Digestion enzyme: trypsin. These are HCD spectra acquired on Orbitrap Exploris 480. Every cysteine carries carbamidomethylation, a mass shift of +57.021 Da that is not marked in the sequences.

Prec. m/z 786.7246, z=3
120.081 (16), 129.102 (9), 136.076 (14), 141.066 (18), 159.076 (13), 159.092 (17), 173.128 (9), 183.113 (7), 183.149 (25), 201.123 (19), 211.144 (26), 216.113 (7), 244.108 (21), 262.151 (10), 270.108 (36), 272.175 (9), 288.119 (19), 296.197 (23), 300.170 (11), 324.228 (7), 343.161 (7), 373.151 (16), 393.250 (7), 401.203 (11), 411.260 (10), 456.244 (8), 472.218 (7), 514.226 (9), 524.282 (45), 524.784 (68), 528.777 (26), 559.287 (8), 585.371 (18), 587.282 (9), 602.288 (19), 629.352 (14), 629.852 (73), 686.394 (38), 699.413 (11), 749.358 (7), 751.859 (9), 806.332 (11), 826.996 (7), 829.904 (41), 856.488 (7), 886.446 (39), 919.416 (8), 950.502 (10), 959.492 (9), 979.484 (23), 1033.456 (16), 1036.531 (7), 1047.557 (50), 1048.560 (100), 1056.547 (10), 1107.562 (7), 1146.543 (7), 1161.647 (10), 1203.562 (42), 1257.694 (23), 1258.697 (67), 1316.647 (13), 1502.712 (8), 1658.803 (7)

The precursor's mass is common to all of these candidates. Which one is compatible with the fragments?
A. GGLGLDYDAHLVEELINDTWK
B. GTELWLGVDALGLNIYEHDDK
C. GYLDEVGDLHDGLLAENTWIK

Answer: B
The counts of b and y ions that match are 0 for A, 18 for B and 1 for C.

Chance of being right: 99%
Interpreted peaks:
  1203.562 y10
  829.904 y15++
  886.446 y16++
  270.108 b3-H2O
  979.484 y17++
  288.119 b3
  602.288 y10++
  141.066 b2-H2O
  159.092 imm W
  1033.456 y8
  136.076 imm Y
  1316.647 y11
  159.076 b2
  401.203 b4
  806.332 y6
  587.282 b5
  514.226 y4
  751.859 y13++
  129.102 y1-H2O
  559.287 a5
  919.416 y7
  1502.712 y13
  343.161 int GVDA
  1146.543 y9
  1658.803 y15
Probably mixed in: ISLPLPNFSSLNLR (2+, m/z 785.95): b2 201.123, b4 411.260, y8 950.502, y9 1047.557, y11 1257.694